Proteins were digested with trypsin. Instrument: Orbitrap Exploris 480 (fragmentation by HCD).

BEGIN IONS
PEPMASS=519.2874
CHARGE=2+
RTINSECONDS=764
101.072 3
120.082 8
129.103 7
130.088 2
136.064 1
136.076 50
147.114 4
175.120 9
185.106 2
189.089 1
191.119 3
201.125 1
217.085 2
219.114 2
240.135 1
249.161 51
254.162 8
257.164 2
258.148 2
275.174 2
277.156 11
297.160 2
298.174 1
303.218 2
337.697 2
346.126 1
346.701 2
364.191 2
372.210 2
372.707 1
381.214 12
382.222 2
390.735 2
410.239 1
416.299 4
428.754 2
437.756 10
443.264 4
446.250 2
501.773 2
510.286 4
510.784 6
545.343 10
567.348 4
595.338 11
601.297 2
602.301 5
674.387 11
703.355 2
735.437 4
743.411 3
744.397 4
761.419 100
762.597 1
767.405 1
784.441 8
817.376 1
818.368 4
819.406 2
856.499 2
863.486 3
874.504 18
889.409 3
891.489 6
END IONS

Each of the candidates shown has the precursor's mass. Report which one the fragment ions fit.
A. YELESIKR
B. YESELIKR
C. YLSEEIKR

C - YLSEEIKR. Totals of matched b and y ions: 5 for A, 5 for B and 12 for C.

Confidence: firm
Peak annotations:
- y1, 175.120
- y2, 303.218
- y3, 416.299
- y4, 545.343
- y5, 674.387
- y5 2+, 337.697
- y6, 761.419
- y6 2+, 381.214
- y7, 874.504
- y7 2+, 437.756
- b2, 277.156
- b3, 364.191
- y6-H2O, 743.411
- y6-NH3, 744.397
- y6-H2O 2+, 372.210
- y7-H2O, 856.499
- y7-H2O 2+, 428.754
- a2, 249.161
- p-H2O 2+, 510.286
- internal-SE-CO, 189.089
- internal-LS, 201.125
- internal-SE, 217.085
- internal-SEE, 346.126
- immonium Y, 136.076